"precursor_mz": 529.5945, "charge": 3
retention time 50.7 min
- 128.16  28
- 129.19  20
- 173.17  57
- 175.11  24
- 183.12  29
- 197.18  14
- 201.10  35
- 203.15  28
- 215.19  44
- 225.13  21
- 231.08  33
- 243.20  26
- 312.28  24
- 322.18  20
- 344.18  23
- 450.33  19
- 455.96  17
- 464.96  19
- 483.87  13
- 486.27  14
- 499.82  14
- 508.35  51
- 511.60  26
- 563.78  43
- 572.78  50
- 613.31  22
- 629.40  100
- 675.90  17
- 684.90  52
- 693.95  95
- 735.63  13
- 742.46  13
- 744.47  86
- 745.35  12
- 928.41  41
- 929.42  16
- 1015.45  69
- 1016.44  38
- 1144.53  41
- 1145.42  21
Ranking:
  VTELESGEEYKFR | 99%
Modified residues: none
Formula: C70H107N17O25
Mass error: -0.5 ppm
Cleavages seen: 11 of 12
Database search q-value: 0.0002
Species: Danio rerio
Precursor neutral mass: 1585.762 Da
Peak annotations: y1 = 175.11; y2 = 322.18; y3 = 450.33; y4 = 613.31; y5 = 742.46; y7 = 928.41; y7++ = 464.96; y8 = 1015.45; y8++ = 508.35; y9 = 1144.53; y9++ = 572.78; y10++ = 629.40; y11++ = 693.95; y12++ = 744.47; b2 = 201.10; b2-H2O = 183.12; a2 = 173.17; y7 isotope = 929.42; y8 isotope = 1016.44; y9 isotope = 1145.42

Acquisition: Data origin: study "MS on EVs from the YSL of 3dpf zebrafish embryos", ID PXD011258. The sample was obtained from Danio rerio. Proteins were proteolysed with trypsin. Spectra from LTQ Orbitrap, fragmentation method HCD. Fragment m/z values are accurate only to about 0.5.